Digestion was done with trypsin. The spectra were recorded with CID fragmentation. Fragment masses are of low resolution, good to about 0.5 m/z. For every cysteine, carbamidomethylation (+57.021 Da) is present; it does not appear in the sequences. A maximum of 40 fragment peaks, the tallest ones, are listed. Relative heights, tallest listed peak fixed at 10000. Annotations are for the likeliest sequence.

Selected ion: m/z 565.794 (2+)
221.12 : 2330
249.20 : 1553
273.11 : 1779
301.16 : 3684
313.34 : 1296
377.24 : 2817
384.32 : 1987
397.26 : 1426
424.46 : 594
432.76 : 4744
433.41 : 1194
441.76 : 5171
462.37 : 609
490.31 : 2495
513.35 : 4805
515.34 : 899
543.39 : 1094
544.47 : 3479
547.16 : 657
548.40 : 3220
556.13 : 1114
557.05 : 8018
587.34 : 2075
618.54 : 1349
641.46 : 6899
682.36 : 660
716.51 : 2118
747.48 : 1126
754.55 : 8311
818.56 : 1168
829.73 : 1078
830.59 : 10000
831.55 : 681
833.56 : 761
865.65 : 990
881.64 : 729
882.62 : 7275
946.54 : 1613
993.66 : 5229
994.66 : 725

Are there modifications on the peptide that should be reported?
Yes, this peptide carries a heavy SILAC label on R9.

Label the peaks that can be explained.
221.12 (a2); 249.20 (b2); 313.34 (y2); 377.24 (b3); 384.32 (y3); 441.76 (y7++); 462.37 (a4); 490.31 (b4); 513.35 (y4); 515.34 (y8++); 557.05 (p-H2O++); 618.54 (b5); 641.46 (y5); 747.48 (b6); 754.55 (y6); 818.56 (b7); 882.62 (y7); 946.54 (b8)

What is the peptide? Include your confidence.
TFQLQEAQR(+10.01)
Posterior probability: 99%
Next best: none found

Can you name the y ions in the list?
y2, y3, y4, y5, y6, y7 and y8.

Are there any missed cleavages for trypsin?
No, none.

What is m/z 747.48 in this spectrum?
The annotation at m/z 747.48 is b6, which stands for the first 6 residues (TFQLQE), charge 1+.

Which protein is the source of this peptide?
Global transcriptional regulator Spx (spx, P60378), residues 120 to 128.